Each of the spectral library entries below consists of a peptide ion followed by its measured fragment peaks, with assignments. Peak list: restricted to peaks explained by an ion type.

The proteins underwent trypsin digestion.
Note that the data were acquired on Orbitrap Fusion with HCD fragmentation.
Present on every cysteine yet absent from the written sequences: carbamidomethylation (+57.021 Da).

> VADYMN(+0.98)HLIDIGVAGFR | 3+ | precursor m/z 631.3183
<pre>
1) 171.112 ... 100 <b2>
2) 175.118 ... 67 <y1>
3) 286.138 ... 63 <b3>
4) 450.243 ... 51 <y4>
5) 606.332 ... 76 <y6>
6) 719.415 ... 54 <y7>
7) 803.901 ... 27 <y14 2+>
8) 834.441 ... 89 <y8>
9) 861.412 ... 32 <y15 2+>
10) 947.523 ... 81 <y9>
11) 1060.607 ... 72 <y10>
</pre>
Confidence in the match: strong